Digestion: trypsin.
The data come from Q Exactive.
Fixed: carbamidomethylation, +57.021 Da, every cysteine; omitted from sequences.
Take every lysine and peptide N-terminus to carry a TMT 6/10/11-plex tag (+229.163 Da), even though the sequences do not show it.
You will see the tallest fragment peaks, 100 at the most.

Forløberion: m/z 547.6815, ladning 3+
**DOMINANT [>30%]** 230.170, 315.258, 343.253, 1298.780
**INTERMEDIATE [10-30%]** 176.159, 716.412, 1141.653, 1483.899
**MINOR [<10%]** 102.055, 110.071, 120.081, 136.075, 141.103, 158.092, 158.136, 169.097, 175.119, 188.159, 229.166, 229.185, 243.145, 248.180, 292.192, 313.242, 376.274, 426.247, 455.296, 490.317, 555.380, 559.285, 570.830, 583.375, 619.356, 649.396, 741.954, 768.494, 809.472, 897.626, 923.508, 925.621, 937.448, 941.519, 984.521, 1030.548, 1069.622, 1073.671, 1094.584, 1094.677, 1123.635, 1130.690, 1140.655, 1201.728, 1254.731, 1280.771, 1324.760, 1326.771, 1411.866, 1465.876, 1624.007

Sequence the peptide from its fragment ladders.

The neutral mass calculated from the precursor m/z 547.6815 and charge 3+ is 1640.023 Da.

Reading the y ions from the C-terminus, with water plus a proton (19.018) as the start:
y1 376.274: +357.256 = K(+229.16)
y2 490.317: +114.043 = N
y3 619.356: +129.039 = E
y4 716.412: +97.056 = P
y5 1073.671: +357.259 = K(+229.16)
y6 1130.690: +57.019 = G
y7 1201.728: +71.038 = A
y8 1298.780: +97.052 = P
How far from the last y ion to MH+? 342.25 = L/I with the terminal +229.16

We read the b series from the N-terminus, starting from a proton (1.007):
b1 343.253: +342.246 = L/I with the terminal +229.16
b 925.621: +582.368 = a gap, not read here

Spectrum assigned to IPAGKPENK (calc. 1640.023 Da). These steps cannot tell L from I.

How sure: high, 99%
Annotation: imm(E) (102.055) | internal PA-CO (141.103) | internal PA (169.097) | intact tag (230.170) | a1 (315.258) | b1 (343.253) | y1 (376.274) | y2 (490.317) | internal PAGK (583.375) | y3 (619.356) | y4 (716.412) | internal PAGKPE (809.472) | a5 (897.626) | b5 (925.621) | y5 (1073.671) | y6 (1130.690) | y7 (1201.728) | y8-H2O (1280.771) | y8 (1298.780)